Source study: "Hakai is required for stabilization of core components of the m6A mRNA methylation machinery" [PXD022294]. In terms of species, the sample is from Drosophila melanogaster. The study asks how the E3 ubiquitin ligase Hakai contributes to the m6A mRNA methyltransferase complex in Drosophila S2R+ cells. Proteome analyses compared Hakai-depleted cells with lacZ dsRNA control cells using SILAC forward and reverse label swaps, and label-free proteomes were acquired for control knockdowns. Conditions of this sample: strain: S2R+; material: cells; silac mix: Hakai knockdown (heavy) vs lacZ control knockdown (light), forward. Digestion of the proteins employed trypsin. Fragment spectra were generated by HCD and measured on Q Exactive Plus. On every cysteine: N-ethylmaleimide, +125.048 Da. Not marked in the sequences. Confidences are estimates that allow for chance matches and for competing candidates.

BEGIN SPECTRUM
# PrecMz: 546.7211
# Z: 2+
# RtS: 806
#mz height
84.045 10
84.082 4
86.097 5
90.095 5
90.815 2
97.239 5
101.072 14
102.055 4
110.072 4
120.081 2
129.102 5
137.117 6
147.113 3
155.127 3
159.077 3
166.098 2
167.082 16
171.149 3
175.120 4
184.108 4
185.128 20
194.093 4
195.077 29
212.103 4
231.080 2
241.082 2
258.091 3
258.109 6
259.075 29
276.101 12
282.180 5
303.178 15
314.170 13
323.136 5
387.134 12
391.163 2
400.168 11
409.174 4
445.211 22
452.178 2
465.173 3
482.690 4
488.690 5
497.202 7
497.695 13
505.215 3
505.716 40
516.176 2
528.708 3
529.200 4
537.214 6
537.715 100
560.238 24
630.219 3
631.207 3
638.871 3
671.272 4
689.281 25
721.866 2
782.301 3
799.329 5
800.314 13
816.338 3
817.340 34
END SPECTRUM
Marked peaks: imm E-H2O 84.045; a1 101.072; imm E 102.055; y1 185.128; b2-CH4SO 212.103; b2-H2O 258.091; internal QE 258.109; b2-NH3 259.075; b2 276.101; y2 314.170; b3-NH3 387.134; y6-H2O^2 400.168; y6^2 409.174; y3 445.211; y7^2 482.690; b4-NH3 516.176; precursor-H2O^2 537.715; y4 560.238; b5-H2O 630.219; b5-NH3 631.207; y5-H2O 671.272; y5 689.281; y6-H2O 799.329; y6-NH3 800.314; y6 817.340
Putative IDs: {"QM[Oxidation]QEDMER[Label:13C(6)15N(4)]": "99%"}
Modifications: oxidation on M2 and a heavy SILAC label on R8 | Precursor mass error: +2.3 ppm | Matched intensity: 62% | Cleavages seen: 7 of 7 | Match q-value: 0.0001 | Observed mass: 1091.428 Da | Order not fixed by the main ion series: none